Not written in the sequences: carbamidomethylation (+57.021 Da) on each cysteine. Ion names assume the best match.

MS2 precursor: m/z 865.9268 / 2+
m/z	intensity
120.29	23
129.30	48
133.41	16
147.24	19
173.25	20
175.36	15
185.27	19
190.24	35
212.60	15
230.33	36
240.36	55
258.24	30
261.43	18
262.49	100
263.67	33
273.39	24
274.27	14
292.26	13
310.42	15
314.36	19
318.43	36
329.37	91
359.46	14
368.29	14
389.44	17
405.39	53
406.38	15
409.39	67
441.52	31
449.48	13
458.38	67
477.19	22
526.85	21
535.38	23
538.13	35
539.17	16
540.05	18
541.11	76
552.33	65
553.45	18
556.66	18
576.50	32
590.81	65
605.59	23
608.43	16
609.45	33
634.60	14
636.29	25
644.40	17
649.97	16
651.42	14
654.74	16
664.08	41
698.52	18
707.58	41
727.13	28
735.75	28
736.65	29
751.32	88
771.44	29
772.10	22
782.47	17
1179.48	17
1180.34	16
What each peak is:
- y1, 133.41
- y2, 190.24
- y3, 261.43
- y4, 318.43
- y5, 405.39
- y6, 552.33
- y7, 651.42
- b2, 230.33
- b3, 359.46
- b7, 782.47
- b11^2, 541.11
- b13^2, 664.08
- b14^2, 707.58
- y2-NH3, 173.25
- F immonium, 120.29
- y5 isotope, 406.38
- y6 isotope, 553.45
Best match: TKEQASHLGGAVFSGAGN
Estimated confidence: 99%
Competing matches: none close
Mods: none; Bonds covered: 10 of 17; Source protein: Beta-synuclein (Sncb, Q91ZZ3); Protein positions: 58-75; Species: Mus musculus; Neutral mass: 1729.839 Da; Order not fixed by the main ion series: T1-K2, Q4-H7, L8-A11

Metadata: Species sampled: Mus musculus. Experimental condition: material: retina; genotype: RhoP23H/WT heterozygous; health: retinitis pigmentosa model (autosomal dominant). Proteins were subjected to digestion with trypsin. Mass spectrometer: Orbitrap Fusion Lumos. Fragmentation method: HCD. Expect fragment mass errors of up to 0.5 m/z.